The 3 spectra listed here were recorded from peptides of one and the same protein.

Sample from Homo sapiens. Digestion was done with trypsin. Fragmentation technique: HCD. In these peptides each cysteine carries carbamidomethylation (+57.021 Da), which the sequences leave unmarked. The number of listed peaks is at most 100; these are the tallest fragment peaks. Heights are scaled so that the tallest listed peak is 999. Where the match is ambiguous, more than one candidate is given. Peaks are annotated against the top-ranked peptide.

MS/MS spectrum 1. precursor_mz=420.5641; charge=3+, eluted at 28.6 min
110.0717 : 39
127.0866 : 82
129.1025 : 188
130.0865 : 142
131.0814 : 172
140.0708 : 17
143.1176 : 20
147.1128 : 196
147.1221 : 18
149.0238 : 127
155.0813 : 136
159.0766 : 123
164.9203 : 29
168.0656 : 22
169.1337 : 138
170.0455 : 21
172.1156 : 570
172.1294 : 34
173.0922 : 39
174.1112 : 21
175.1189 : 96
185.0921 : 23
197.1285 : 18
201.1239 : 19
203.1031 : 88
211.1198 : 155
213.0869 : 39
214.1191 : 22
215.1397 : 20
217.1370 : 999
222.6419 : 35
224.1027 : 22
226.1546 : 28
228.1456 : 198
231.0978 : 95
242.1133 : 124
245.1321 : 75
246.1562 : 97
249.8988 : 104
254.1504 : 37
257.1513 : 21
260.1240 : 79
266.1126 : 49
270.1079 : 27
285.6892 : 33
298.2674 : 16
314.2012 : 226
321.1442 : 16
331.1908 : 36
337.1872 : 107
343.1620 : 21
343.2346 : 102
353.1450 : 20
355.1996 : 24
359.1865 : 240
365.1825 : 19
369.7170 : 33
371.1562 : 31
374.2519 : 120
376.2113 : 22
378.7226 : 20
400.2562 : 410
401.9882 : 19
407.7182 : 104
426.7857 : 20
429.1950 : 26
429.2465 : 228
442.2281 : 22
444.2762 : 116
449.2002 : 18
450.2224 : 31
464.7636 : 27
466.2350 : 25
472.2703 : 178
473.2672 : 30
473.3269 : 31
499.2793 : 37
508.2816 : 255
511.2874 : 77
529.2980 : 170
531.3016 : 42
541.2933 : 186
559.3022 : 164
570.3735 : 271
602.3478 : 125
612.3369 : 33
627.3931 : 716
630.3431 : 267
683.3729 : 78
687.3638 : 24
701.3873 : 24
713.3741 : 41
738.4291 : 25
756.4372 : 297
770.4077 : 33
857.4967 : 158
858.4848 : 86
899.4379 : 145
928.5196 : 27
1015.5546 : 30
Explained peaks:
- 217.1370: a2
- 627.3931: y6
- 756.4372: y7
- 570.3735: y5
- 630.3431: precursor++
- 508.2816: y10++
- 429.2465: y8++
- 314.2012: y6++
- 228.1456: y2-H2O
- 242.1133: internal SAT-H2O
- 374.2519: y3
- 246.1562: y2
- 175.1189: y1
- 260.1240: internal SAT
- 245.1321: b2
- 499.2793: y10-H2O++
- 254.1504: internal GPV
- 285.6892: y5++
- 369.7170: y7-H2O++
- 1015.5546: y10
- 464.7636: y9++
- 928.5196: y9
- 738.4291: y7-H2O
- 378.7226: y7++
Proposed sequence: MISATEGPVKAR
How sure: 99%

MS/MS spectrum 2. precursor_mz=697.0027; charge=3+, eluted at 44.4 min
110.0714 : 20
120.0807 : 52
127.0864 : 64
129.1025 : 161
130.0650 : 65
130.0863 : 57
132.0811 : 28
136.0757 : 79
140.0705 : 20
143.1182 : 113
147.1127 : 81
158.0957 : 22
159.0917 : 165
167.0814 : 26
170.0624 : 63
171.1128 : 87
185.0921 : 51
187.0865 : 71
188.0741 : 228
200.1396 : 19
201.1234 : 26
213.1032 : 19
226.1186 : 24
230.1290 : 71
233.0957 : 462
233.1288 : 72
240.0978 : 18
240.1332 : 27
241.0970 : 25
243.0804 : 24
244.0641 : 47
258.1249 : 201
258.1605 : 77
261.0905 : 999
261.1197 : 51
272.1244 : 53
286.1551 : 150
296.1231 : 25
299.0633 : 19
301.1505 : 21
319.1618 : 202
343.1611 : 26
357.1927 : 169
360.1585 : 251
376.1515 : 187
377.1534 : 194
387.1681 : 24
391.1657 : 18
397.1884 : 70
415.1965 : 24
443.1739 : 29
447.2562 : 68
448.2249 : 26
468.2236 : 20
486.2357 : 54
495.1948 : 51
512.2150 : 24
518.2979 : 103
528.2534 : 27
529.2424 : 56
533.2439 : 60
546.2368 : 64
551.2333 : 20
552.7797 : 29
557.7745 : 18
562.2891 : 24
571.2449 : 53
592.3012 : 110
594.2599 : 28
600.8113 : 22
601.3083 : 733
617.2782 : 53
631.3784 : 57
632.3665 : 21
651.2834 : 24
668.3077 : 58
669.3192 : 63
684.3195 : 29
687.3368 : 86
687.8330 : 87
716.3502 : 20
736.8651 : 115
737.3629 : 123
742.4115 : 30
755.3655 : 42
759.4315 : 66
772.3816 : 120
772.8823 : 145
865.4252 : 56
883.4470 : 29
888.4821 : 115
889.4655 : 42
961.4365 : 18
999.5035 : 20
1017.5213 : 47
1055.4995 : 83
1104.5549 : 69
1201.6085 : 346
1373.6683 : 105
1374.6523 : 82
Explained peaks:
- 261.0905: b2
- 601.3083: y11++
- 233.0957: a2
- 1201.6085: y11
- 360.1585: b3
- 319.1618: y3
- 258.1249: internal WA
- 357.1927: internal VWA
- 159.0917: imm W
- 129.1025: y1-H2O
- 286.1551: internal VW
- 772.8823: y15++ M+1
- 737.3629: y14++ M+1
- 772.3816: y15++
- 888.4821: y8
- 736.8651: y14++
- 143.1182: internal AV-CO
- 592.3012: y11-H2O++
- 1373.6683: y13
- 518.2979: y5
- 687.8330: y13++ M+1
- 171.1128: internal AV
- 687.3368: y13++
- 147.1127: y1
- 258.1605: internal VW-CO
- 230.1290: internal WA-CO
- 397.1884: internal EVW-H2O
- 1104.5549: y10
- 447.2562: y4
- 759.4315: y7
- 546.2368: b4
- 631.3784: y6
- 130.0863: y1-NH3
- 865.4252: y16++
- 486.2357: internal EVWA
- 272.1244: internal VGD
- 617.2782: b5
- 185.0921: internal PS
- 1017.5213: y9
- 755.3655: b7-H2O
- 742.4115: y7-NH3
- 684.3195: internal PSEEQL
- 552.7797: y10++
- 167.0814: internal PS-H2O
- 343.1611: internal AVGD
- 243.0804: b2-H2O
- 415.1965: internal EVW
- 301.1505: y3-H2O
- 999.5035: y9-H2O
- 716.3502: b6
- 200.1396: internal AK
Proposed sequence: MEVWAVGDPSEEQLAKGN[Deamidated]K
How sure: 99%

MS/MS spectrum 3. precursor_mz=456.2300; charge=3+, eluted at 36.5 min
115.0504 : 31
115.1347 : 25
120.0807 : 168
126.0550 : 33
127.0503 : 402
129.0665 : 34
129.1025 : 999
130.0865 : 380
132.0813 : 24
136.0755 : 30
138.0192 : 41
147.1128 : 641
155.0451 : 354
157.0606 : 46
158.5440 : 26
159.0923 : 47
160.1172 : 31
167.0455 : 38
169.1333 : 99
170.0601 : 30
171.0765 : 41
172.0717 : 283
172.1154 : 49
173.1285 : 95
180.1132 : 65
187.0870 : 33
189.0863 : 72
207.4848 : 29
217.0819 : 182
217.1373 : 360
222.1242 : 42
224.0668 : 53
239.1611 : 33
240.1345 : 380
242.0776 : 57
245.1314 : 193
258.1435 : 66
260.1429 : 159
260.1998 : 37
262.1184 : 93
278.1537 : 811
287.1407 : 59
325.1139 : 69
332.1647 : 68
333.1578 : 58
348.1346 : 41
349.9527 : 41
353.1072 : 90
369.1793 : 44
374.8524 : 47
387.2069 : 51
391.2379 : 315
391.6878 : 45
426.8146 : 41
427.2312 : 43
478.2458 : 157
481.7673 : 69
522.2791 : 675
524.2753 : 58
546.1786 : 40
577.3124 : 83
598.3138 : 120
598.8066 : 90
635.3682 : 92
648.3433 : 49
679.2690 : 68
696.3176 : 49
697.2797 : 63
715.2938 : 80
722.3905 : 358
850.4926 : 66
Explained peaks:
- 129.1025: y1-H2O
- 278.1537: y2
- 522.2791: y4
- 147.1128: y1
- 240.1345: internal EK-H2O
- 130.0865: y1-NH3
- 217.1373: internal LM-CO
- 722.3905: y6
- 155.0451: b2-NH3
- 391.2379: y3
- 172.0717: b2
- 245.1314: internal LM
- 217.0819: internal SE
- 260.1429: y2-H2O
- 598.3138: y10++
- 635.3682: y5
- 715.2938: b7-NH3
- 189.0863: internal SE-CO
- 332.1647: internal SLM
- 850.4926: y7
- 258.1435: internal EK
- 242.0776: b3-NH3
Proposed sequence: GNSEEKSLMIMK
How sure: 99%

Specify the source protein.
MTOR-associated protein MEAK7 (MEAK7, Q6P9B6).

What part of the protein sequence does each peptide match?
GNSEEKSLMIMK (101-112), MISATEGPVKAR (113-124), MEVWAVGDPSEEQLAKGNK (406-424).

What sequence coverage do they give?
Residues covered: 43; residues in the protein: 456; coverage: 9%.